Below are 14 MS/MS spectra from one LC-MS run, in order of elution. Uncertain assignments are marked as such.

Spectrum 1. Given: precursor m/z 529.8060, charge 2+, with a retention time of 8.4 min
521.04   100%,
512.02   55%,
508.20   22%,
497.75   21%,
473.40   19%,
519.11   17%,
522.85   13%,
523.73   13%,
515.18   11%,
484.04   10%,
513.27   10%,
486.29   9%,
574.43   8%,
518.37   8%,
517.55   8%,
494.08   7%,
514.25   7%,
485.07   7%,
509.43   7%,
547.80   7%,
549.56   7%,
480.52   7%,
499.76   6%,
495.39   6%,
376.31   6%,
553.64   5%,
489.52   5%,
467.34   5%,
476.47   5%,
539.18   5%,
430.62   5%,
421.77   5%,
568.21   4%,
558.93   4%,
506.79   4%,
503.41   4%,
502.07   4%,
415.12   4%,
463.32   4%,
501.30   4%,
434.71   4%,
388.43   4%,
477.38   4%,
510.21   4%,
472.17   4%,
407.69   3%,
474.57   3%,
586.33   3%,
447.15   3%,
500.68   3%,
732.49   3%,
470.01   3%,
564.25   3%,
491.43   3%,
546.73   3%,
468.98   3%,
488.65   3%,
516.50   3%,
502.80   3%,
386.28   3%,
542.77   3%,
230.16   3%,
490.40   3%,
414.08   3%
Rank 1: not identified

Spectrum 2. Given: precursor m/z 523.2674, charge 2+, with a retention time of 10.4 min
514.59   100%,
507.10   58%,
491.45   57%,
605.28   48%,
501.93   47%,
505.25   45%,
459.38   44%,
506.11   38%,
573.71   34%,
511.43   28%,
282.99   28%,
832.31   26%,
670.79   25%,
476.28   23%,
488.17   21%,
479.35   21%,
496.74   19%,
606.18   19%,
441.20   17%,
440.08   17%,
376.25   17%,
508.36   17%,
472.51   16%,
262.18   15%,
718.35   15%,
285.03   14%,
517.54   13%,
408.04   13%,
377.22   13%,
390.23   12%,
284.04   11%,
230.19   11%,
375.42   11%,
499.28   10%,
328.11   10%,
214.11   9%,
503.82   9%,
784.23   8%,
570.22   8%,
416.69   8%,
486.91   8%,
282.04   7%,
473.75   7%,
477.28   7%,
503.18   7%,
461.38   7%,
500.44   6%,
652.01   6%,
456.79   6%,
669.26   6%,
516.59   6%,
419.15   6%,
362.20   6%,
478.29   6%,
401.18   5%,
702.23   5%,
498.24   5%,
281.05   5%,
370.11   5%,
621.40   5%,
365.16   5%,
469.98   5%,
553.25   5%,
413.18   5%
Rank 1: no peptide assigned

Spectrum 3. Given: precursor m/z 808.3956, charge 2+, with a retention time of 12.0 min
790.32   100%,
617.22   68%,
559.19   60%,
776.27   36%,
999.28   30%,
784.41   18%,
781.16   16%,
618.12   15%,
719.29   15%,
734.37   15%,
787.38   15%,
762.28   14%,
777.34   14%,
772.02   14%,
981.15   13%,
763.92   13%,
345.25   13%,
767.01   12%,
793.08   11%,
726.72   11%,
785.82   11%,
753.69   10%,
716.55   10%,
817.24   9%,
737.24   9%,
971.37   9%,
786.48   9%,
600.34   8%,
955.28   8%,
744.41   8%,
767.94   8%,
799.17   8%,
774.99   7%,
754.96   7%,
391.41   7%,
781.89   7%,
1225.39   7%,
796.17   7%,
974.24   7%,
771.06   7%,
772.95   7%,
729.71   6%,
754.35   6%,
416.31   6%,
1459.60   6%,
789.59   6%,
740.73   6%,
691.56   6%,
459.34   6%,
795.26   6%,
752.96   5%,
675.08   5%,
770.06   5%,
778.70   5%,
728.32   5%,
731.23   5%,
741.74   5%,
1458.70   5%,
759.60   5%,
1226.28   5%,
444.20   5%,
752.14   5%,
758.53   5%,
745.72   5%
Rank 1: unidentified

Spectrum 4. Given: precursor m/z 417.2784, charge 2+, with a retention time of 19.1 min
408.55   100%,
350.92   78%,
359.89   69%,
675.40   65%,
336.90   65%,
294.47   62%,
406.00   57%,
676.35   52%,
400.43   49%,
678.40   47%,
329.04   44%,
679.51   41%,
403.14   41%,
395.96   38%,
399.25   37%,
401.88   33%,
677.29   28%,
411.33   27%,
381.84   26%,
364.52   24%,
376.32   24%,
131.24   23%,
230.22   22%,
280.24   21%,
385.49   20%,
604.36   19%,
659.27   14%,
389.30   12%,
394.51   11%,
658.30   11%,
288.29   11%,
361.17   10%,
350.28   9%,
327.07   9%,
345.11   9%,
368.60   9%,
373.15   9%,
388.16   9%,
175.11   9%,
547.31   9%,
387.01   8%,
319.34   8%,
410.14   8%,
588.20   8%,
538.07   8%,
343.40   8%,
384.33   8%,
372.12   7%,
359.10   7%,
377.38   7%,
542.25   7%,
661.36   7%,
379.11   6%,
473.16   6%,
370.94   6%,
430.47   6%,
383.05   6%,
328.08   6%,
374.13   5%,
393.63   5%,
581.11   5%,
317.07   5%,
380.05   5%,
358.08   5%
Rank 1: unidentified

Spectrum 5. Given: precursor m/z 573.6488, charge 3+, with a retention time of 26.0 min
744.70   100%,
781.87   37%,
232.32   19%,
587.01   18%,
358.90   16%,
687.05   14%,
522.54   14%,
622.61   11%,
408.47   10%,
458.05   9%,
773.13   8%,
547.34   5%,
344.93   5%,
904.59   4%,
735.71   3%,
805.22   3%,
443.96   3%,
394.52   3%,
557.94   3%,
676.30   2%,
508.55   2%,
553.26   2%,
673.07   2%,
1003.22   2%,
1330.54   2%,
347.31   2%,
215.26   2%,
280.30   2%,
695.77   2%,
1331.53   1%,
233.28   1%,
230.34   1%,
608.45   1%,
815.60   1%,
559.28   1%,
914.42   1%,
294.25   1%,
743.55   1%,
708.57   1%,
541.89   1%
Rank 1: not identified

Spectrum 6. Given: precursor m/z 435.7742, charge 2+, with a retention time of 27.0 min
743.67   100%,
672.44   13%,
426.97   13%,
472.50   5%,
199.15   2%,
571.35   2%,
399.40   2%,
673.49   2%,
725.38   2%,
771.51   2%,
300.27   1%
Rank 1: [Acetyl]-ASVVLALR, probability 0.65
Peak annotations:
- y4, 472.50
- y5, 571.35
- b3, 300.27
- b4, 399.40
- prec-H2O++, 426.97

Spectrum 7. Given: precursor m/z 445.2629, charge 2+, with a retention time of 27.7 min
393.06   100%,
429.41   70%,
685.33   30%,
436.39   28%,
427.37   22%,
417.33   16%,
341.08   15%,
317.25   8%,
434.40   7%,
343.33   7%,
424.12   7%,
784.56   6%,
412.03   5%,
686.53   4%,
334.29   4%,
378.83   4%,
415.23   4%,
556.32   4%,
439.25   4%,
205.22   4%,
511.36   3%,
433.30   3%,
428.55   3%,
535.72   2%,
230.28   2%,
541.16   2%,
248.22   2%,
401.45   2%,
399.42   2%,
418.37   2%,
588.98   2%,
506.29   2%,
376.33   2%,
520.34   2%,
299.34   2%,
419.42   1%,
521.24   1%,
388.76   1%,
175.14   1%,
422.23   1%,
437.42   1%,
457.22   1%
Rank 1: no peptide assigned

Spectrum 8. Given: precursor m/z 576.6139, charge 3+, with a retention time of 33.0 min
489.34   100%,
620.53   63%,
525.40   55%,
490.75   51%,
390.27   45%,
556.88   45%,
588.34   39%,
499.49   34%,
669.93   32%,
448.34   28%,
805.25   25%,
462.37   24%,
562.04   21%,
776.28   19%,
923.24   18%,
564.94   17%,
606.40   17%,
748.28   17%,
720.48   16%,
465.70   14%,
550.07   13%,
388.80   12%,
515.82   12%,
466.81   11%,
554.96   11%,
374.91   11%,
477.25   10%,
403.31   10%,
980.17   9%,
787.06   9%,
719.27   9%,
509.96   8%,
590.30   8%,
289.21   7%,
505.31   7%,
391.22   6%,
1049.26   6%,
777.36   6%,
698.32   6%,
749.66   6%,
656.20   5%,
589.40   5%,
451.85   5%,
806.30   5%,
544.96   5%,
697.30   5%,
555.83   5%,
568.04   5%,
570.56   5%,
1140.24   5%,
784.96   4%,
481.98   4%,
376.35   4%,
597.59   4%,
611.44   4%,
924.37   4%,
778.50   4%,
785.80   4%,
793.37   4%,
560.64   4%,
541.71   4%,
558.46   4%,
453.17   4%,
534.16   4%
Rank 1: no confident match

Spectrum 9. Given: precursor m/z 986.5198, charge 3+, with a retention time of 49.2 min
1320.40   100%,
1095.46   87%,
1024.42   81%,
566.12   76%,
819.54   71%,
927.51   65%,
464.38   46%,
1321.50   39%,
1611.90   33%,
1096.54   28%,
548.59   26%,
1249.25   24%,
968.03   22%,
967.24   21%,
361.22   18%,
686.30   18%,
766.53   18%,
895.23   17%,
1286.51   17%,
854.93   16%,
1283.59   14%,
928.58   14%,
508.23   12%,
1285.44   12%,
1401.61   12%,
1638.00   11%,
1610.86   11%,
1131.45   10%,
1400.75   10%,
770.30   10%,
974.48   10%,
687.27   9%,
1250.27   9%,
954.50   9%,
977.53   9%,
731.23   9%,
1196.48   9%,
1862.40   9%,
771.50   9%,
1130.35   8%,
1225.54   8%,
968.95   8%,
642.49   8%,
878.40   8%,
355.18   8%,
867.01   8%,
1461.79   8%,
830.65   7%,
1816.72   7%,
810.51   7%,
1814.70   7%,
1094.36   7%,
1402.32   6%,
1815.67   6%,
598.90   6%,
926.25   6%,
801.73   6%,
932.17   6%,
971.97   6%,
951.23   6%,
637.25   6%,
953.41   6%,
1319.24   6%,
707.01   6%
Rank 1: unassigned

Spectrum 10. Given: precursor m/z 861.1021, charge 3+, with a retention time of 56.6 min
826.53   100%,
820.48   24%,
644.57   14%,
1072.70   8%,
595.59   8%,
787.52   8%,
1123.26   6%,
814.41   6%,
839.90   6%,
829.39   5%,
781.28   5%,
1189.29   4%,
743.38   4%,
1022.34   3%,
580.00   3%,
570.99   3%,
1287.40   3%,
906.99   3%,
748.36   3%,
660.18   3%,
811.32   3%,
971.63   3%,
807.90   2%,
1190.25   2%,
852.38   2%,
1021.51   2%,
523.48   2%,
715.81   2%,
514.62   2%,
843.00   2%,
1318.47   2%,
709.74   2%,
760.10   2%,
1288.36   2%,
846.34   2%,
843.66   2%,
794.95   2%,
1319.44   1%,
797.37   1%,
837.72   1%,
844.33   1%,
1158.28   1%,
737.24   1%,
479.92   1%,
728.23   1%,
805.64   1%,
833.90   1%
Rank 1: no confident match

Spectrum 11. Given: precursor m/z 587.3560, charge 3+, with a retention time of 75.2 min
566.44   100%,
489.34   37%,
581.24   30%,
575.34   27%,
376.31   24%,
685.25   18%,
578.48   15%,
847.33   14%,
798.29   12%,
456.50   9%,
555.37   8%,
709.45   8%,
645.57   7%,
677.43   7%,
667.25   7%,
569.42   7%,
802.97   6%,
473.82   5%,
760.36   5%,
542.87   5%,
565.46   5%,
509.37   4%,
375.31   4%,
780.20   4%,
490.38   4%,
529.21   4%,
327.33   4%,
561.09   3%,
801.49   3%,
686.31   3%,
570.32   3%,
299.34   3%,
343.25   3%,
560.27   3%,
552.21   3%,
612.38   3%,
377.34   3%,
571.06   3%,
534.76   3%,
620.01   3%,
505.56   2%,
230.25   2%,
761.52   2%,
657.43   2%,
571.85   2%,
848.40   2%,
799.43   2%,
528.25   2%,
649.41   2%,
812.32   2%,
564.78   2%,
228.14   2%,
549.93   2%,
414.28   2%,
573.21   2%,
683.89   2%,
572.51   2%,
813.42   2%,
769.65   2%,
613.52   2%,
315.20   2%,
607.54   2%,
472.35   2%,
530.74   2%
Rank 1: unassigned

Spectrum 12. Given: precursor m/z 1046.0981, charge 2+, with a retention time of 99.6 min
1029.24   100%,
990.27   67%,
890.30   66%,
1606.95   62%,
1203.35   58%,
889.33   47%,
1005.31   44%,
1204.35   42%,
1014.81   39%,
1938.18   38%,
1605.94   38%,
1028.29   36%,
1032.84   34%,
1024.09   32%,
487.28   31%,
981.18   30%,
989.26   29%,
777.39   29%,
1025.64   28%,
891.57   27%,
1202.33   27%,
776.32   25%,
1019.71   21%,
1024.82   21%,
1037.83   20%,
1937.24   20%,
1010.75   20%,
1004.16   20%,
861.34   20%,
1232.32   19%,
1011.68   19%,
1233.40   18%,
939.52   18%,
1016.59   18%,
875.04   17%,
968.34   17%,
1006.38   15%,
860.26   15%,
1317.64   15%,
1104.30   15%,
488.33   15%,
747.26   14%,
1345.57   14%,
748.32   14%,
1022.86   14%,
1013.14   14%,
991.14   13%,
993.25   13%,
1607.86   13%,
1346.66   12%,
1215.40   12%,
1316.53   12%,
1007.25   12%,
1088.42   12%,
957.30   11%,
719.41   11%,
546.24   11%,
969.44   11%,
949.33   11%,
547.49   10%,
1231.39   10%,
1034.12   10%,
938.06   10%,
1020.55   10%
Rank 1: no peptide assigned

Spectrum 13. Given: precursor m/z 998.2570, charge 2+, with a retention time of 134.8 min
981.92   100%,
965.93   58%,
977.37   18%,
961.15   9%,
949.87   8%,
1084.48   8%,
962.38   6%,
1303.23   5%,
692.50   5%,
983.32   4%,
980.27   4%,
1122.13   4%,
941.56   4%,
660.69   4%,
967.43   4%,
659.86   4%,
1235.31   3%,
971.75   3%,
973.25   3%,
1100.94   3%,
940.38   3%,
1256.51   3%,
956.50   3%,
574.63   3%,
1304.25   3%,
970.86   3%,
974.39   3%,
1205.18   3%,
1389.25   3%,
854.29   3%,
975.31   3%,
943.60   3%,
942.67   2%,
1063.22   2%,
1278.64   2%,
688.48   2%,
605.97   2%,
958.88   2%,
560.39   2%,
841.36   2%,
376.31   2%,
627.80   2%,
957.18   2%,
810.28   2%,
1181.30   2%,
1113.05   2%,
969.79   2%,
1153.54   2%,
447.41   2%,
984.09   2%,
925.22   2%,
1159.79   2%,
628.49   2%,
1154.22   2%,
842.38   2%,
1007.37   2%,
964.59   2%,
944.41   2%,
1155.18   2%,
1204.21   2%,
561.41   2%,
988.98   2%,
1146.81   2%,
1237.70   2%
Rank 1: no reliable match

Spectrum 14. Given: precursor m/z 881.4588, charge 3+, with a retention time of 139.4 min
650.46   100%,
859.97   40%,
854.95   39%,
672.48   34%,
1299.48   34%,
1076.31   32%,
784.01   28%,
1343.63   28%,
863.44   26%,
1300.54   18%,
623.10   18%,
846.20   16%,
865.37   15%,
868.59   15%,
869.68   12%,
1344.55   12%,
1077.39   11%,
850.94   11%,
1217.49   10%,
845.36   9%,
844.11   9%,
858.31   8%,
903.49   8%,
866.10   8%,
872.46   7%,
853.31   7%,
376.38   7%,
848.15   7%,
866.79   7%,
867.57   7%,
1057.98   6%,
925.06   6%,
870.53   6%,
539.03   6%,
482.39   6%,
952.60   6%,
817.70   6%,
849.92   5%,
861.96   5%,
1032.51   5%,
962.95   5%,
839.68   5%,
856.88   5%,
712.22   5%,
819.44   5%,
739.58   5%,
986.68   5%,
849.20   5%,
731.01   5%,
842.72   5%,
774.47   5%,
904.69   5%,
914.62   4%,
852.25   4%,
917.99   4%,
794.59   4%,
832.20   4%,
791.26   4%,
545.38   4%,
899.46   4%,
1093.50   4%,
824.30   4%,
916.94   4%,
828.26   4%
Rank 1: [TMT6plex]-ESGTDFPIPAVPPGTDPETEK[TMT6plex], probability 0.70
Peak annotations:
- y5, 832.20
- y10, 1299.48
- y10++, 650.46
- y13++, 784.01
- b6, 866.10
- b8, 1076.31
- b10++, 623.10
- b11, 1343.63
- b11++, 672.48
- b8 iso1, 1077.39
- y10 iso1, 1300.54
- b11 iso1, 1344.55

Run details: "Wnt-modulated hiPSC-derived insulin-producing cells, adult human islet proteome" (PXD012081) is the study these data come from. The material is from Homo sapiens. The sample: run type: fraction series; material: hiPSC-derived pancreatic endocrine cells and adult pancreatic islets (mixed in TMT pool); extract: basic pH reversed-phase peptide fraction. The digest was prepared with trypsin. The fragmentation method was CID, and the measurements were made on Orbitrap Fusion. Fragment tolerance: 0.5 m/z.